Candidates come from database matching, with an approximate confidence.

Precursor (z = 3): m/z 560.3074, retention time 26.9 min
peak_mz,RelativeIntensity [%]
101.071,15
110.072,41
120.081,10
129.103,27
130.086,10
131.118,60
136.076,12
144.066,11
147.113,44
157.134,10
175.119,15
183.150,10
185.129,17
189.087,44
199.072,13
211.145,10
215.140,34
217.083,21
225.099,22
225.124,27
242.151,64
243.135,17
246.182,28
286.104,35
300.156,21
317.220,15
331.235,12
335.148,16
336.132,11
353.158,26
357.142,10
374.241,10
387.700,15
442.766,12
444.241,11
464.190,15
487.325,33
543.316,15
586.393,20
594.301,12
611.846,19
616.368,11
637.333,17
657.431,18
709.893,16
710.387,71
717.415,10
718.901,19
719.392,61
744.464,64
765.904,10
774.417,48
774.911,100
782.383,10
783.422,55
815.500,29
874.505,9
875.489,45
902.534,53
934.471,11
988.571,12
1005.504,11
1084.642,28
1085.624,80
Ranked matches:
1. LQQSHPLSATQ[Deamidated]IQVK (99%)
Elemental formula: C73H123N21O24
Precursor error: -2.7 ppm
Bond coverage: 12 of 14
Protein: Spectrin alpha chain, non-erythrocytic 1 (SPTAN1, Q13813)
Residues: 321-335
Taxon: Homo sapiens
Precursor neutral mass: 1677.900 Da
Identified fragments:
147.113	y1
246.182	y2
374.241	y3
487.325	y4
616.368	y5
717.415	y6
875.489	y8
988.571	y9
1085.624	y10
543.316	y10++
611.846	y11++
719.392	y13++
783.422	y14++
242.151	b2
594.301	b5
129.103	y1-H2O
130.086	y1-NH3
710.387	y13-H2O++
774.417	y14-H2O++
774.911	y14-NH3++
225.124	b2-NH3
183.150	internal PL-CO
211.145	internal PL
215.140	internal Q[Deamidated]I-CO
225.099	internal SH
243.135	internal Q[Deamidated]I
335.148	internal QSH-H2O
353.158	internal QSH
101.071	Q immonium
110.072	H immonium

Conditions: Sample origin: Homo sapiens. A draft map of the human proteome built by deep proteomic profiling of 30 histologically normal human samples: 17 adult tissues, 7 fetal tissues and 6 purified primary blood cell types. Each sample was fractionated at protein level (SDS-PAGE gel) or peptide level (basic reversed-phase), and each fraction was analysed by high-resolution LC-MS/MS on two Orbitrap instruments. Sample details: clinical group: histologically normal; time: adult; material: retina; extract: SDS-PAGE gel protein fractionation; method: gel fractionation, LTQ Orbitrap Velos; fraction: 04. The digestion used trypsin. Method used for fragmentation: HCD.